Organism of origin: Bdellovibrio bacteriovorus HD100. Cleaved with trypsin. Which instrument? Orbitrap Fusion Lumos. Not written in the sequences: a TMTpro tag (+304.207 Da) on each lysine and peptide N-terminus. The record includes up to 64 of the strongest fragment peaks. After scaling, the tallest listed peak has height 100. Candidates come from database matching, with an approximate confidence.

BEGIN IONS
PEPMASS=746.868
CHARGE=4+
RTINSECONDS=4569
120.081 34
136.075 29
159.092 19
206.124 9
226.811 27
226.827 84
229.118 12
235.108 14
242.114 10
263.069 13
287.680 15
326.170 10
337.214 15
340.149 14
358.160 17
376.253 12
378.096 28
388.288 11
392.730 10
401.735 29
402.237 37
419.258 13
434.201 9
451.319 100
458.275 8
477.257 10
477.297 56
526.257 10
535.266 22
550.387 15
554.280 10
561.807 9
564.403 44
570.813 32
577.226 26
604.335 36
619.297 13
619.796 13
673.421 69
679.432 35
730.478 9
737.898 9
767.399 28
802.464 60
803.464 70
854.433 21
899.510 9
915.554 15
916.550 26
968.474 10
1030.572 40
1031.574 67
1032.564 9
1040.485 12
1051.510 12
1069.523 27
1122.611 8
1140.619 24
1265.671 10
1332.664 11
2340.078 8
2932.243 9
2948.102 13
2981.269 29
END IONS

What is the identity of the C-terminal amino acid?
Lysine, written K.

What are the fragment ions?
451.319 y1, 564.403 y2, 679.432 y3, 899.510 y5, 1140.619 y8, 570.813 y8++, 419.258 b1, 604.335 b3, 767.399 b4, 854.433 b5, 968.474 b6, 1069.523 b7, 1122.611 y8-H2O, 561.807 y8-H2O++, 1051.510 b7-H2O, 242.114 internal PGS, 378.096 internal DM[+15.9949]D, 577.226 internal PGSGYD, 136.075 Y immonium, 159.092 W immonium

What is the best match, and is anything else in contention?
NANYSNTWIDM[+15.9949]DVPGSGYDLK
Estimated confidence: confident

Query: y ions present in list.
y1, y2, y3, y5 and y8.

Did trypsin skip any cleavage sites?
Missed cleavages: none.

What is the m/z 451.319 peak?
Assignment for m/z 451.319: y1, i.e. the last residue (K), charge 1+.

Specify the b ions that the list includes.
b1, b3, b4, b5, b6 and b7.